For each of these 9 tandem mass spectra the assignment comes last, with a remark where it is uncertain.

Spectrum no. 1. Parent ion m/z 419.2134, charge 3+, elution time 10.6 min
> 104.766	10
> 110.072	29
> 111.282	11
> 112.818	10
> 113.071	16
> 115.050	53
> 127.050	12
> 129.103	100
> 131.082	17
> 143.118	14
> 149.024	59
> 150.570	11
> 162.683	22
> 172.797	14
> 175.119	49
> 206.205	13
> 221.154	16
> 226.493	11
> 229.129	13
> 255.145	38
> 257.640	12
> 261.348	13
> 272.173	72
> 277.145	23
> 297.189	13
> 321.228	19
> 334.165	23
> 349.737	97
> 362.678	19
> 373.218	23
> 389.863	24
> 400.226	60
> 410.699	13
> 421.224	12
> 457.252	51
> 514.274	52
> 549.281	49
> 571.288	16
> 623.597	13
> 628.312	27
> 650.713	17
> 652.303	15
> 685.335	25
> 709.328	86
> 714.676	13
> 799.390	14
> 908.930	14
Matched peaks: y1 at 175.119, y2 at 272.173, y14^2 at 549.281, b4 at 400.226, b5 at 457.252, b5^2 at 229.129, b6 at 514.274, b6^2 at 257.640, b7 at 571.288, b8 at 628.312, b9 at 685.335, b11 at 799.390, y2-17 at 255.145, b7-18^2 at 277.145, b9-18^2 at 334.165, b10-18^2 at 362.678, a2 at 131.082, int. GG at 115.050
Assignment: GTGR[Dimethyl]GGGGGGGGGAPR
Reliability: 80%
Could also be: none

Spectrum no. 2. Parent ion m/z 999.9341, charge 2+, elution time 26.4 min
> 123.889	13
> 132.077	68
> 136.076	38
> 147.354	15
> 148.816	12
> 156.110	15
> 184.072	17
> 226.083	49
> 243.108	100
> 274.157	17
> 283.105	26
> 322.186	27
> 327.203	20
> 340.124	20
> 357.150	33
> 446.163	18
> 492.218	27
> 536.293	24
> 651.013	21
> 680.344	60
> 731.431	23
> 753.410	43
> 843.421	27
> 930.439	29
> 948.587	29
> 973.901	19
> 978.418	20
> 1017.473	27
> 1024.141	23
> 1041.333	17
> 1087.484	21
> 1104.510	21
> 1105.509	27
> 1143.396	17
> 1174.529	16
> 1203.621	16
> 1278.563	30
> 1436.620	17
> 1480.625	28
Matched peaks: y2 at 322.186, y4 at 536.293, y6 at 680.344, y8 at 930.439, y9 at 1017.473, y10 at 1104.510, y12 at 1278.563, b2 at 243.108, b4 at 357.150, y10-17 at 1087.484, b2-17 at 226.083, b3-17 at 283.105, b4-17 at 340.124, imm. Y at 136.076, y10+i at 1105.509
Assignment: NQGGYGGSSSSSSYGSGR[Deamidated]RF
Reliability: 80%
Could also be: NQGGYGGSSSSSSYGSGRR[Deamidated]F, 10%
The site of the modification is ambiguous.

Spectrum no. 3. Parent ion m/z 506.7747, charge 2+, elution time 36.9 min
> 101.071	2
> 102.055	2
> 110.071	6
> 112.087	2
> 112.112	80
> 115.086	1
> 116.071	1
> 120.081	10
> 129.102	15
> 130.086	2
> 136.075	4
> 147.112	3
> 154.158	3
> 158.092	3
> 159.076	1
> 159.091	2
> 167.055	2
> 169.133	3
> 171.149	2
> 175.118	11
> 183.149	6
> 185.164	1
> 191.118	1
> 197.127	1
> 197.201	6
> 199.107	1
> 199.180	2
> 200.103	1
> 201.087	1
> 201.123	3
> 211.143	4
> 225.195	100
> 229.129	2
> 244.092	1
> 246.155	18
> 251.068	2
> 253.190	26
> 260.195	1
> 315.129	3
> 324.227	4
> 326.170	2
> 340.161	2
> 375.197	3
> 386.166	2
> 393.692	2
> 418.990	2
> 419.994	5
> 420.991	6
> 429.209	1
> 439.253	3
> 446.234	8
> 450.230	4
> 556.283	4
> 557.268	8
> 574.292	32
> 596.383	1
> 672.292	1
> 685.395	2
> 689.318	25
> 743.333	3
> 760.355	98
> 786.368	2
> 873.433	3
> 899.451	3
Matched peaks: y1 at 175.118, y2 at 246.155, y3 at 375.197, y4 at 446.234, y5 at 574.292, y6 at 689.318, y7 at 760.355, y8 at 873.433, b2 at 253.190, b3 at 324.227, b4 at 439.253, y1-17 at 158.092, y2-17 at 229.129, y4-17 at 429.209, y5-18 at 556.283, y5-17 at 557.268, y6-17 at 672.292, y7-17 at 743.333, a1 at 112.112, a2 at 225.195, int. QA at 200.103, int. AE at 201.087, int. DQ at 244.092, int. ADQ at 315.129, int. ADQA at 386.166, imm. Q at 101.071, imm. E at 102.055, imm. R-17 at 112.087
Assignment: [Delta:H(2)C(2)]-LLADQAEAR
Reliability: 75%
Could also be: none

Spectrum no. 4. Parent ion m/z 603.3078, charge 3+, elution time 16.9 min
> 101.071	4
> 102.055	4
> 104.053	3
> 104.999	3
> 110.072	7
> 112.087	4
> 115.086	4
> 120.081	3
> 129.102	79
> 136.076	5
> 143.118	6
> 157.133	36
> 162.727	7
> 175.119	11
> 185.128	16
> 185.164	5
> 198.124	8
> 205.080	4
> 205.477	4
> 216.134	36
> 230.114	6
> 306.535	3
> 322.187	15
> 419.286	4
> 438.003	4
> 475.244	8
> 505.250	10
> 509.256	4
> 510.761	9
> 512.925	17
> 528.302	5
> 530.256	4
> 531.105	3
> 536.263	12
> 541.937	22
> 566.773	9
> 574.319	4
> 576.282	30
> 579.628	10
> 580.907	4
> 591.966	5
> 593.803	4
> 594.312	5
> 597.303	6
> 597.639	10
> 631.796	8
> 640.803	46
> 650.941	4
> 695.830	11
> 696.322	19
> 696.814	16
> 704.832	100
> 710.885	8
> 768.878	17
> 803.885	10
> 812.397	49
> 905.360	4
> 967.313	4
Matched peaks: y1 at 175.119, y9^2 at 475.244, y10^2 at 510.761, y11^2 at 576.282, y12^2 at 640.803, y13^2 at 704.832, y14^2 at 768.878, y14^3 at 512.925, y15^2 at 812.397, y16^3 at 579.628, b2 at 185.128, b10^2 at 509.256, y12-18^2 at 631.796, y13-18^2 at 695.830, y13-17^2 at 696.322, y15-17^2 at 803.885, a2 at 157.133, prec-18^3 at 597.303, int. SK-18 at 198.124, int. SK at 216.134, int. ASA at 230.114, imm. Q at 101.071, imm. E at 102.055, imm. M at 104.053, imm. R-17 at 112.087, prec-18^3+i at 597.639
Assignment: ALSKQEMASASSSQR[Methyl]GR
Reliability: 80%
Could also be: none

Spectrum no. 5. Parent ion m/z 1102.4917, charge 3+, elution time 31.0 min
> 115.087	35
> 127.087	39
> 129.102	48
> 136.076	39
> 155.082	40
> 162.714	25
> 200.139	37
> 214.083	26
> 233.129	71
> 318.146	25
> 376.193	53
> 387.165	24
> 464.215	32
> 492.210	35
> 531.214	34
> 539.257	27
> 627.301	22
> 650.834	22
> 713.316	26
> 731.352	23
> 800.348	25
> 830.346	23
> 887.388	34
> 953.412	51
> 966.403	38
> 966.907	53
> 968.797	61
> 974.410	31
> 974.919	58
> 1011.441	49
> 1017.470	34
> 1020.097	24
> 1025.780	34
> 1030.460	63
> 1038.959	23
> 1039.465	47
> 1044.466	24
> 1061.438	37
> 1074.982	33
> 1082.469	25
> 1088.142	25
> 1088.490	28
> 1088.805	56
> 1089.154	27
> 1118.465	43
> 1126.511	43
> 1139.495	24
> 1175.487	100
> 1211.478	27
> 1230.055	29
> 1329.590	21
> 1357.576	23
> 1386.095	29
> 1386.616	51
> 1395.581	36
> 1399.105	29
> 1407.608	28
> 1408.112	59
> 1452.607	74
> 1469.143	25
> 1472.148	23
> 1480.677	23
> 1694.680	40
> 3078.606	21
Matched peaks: y4 at 376.193, y5 at 539.257, y7 at 713.316, y8 at 800.348, y9 at 887.388, y10 at 974.410, y11 at 1061.438, y12 at 1118.465, y13 at 1175.487, y15 at 1395.581, y16 at 1452.607, y18 at 1694.680, y20^2 at 974.919, y21^2 at 1038.959, y29^2 at 1407.608, y32^3 at 1044.466, b5 at 492.210, y20-17^2 at 966.403, y21-17^2 at 1030.460, y23-17^2 at 1139.495, y29-17^2 at 1399.105, b3-18 at 214.083, b6-18 at 531.214, b10-18 at 830.346, a5 at 464.215, int. GP-28 at 127.087, int. GP at 155.082, int. AK at 200.139, int. GPY at 318.146, imm. Y at 136.076, y20-17^2+i at 966.907, y21^2+i at 1039.465, y29^2+i at 1408.112
Assignment: SSGPYGGGGQYFAKPR[Deamidated]NQGGYGGSSSSSSYGSGR
Reliability: 35%
Could also be: none

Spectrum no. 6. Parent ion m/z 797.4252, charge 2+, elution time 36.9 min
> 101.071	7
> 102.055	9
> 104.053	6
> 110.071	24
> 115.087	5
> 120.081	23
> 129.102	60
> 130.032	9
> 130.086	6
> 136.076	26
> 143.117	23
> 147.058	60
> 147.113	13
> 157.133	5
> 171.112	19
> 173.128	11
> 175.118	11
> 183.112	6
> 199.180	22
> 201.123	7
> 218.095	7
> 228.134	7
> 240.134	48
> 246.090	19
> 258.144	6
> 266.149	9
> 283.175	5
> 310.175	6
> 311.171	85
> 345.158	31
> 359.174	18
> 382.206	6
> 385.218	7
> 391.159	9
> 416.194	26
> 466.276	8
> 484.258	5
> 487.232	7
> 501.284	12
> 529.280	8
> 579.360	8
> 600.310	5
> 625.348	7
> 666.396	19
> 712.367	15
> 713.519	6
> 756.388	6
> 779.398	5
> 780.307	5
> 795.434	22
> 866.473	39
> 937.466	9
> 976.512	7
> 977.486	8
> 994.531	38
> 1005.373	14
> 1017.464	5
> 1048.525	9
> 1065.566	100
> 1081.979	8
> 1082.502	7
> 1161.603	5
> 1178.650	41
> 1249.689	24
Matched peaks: y1 at 147.113, y2 at 310.175, y3 at 466.276, y4 at 579.360, y5 at 666.396, y6 at 795.434, y7 at 866.473, y8 at 994.531, y9 at 1065.566, y10 at 1178.650, y11 at 1249.689, y11^2 at 625.348, y12^2 at 712.367, b2 at 171.112, b3 at 345.158, b4 at 416.194, b5 at 529.280, b6 at 600.310, y1-18 at 129.102, y1-17 at 130.086, y8-18 at 976.512, a2 at 143.117, a5 at 501.284, int. SL-28 at 173.128, int. SL-18 at 183.112, int. SL at 201.123, int. C[Propionamide]A-28 at 218.095, int. C[Propionamide]A at 246.090, int. LC[Propionamide]A at 359.174, imm. Q at 101.071, imm. E at 102.055, imm. Y at 136.076
Assignment: GLC[Propionamide]AIAQAESLRYK
Reliability: 90%
Could also be: none
Molecular formula: C69H116N20O21S; Backbone bonds with an ion: 12 of 13; Organism: Homo sapiens

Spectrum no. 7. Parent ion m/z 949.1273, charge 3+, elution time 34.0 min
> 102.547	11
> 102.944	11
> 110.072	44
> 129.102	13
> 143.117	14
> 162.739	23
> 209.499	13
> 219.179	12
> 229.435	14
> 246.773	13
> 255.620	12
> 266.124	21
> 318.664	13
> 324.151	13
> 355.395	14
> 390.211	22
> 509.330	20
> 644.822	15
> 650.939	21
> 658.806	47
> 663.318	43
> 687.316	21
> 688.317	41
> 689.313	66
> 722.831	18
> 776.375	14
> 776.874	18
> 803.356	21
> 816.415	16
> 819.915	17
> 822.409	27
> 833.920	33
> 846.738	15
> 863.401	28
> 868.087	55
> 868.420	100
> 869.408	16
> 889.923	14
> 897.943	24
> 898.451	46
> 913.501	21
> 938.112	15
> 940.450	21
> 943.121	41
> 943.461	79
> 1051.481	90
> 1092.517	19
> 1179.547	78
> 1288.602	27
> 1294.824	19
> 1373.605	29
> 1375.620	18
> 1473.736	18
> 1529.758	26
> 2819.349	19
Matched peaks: y4 at 390.211, y6 at 663.318, y8 at 863.401, y10 at 1051.481, y11 at 1179.547, y12^2 at 658.806, y13 at 1373.605, y13^2 at 687.316, y14^2 at 722.831, y24^3 at 868.087, b11^2 at 644.822, b14 at 1529.758, b15^2 at 833.920, b16^2 at 897.943, prec-18^3 at 943.121, prec-17^3 at 943.461, int. HQ at 266.124, imm. H at 110.072, y24^3+i at 868.420, b16^2+i at 898.451
Assignment: KN[Deamidated]NRQPYAVSELAGHQTSAESWGTGR
Reliability: 35%
Could also be: KNN[Deamidated]RQPYAVSELAGHQTSAESWGTGR, 35%; KNNRQ[Deamidated]PYAVSELAGHQTSAESWGTGR, 10%
The site of the modification is ambiguous.
Organism: Homo sapiens

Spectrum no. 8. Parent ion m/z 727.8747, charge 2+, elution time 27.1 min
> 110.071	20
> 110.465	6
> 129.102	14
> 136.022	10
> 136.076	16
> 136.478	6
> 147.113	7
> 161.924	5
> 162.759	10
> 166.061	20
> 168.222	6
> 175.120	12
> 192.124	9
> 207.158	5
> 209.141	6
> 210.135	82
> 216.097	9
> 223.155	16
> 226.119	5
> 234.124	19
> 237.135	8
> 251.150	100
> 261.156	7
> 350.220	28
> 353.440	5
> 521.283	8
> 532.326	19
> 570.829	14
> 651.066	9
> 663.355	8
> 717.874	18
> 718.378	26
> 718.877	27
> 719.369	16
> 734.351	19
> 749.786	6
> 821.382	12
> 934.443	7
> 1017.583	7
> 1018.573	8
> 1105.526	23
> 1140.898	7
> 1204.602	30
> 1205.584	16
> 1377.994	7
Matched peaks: y1 at 147.113, y2 at 261.156, y6 at 734.351, y7 at 821.382, y10 at 1105.526, y11 at 1204.602, b2 at 251.150, b3 at 350.220, b5 at 521.283, y1-18 at 129.102, a2 at 223.155, prec-18^2 at 718.877, prec-17^2 at 719.369, int. HV-28 at 209.141, int. TN at 216.097, int. HV at 237.135, imm. H at 110.071
Assignment: LHVGNISPTC[Propionamide]TNK
Reliability: 70%
Could also be: none

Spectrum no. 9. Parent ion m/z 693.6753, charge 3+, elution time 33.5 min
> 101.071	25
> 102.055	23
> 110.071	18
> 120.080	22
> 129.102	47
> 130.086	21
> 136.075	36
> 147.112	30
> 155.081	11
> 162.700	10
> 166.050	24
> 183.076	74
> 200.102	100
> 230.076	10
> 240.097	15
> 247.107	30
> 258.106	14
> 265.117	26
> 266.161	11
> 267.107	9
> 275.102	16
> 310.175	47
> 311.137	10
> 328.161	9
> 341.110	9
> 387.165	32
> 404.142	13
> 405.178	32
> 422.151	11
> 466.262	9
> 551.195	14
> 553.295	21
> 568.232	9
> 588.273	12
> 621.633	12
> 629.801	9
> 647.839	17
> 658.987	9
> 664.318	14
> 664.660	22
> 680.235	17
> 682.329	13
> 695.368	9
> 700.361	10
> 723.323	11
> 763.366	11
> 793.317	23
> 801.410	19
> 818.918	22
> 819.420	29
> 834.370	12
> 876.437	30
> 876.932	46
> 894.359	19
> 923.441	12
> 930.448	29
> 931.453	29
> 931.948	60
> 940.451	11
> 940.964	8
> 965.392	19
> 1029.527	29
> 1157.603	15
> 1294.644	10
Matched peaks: y1 at 147.112, y2 at 310.175, y4 at 466.262, y5 at 553.295, y6 at 700.361, y7 at 801.410, y8 at 930.448, y9 at 1029.527, y10 at 1157.603, y11^2 at 647.839, y14^2 at 818.918, y15^2 at 876.437, y16^2 at 940.451, b2 at 200.102, b3 at 328.161, y1-18 at 129.102, y1-17 at 130.086, y16-18^2 at 931.453, y16-17^2 at 931.948, b2-17 at 183.076, b3-17 at 311.137, int. N[Deamidated]N at 230.076, int. HK at 266.161, int. EH at 267.107, imm. Q at 101.071, imm. E at 102.055, imm. H at 110.071, imm. F at 120.080, imm. Y at 136.075, y14^2+i at 819.420, y15^2+i at 876.932
Assignment: AQQN[Deamidated]NVEHKVETFSGVYK
Reliability: 80%
Could also be: AQQNN[Deamidated]VEHKVETFSGVYK, 15%
The site of the modification is ambiguous.
Organism: Homo sapiens

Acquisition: The sample material stems from Homo sapiens. The enzyme used for digestion was trypsin. How were the spectra acquired? On Orbitrap Exploris 240, using HCD.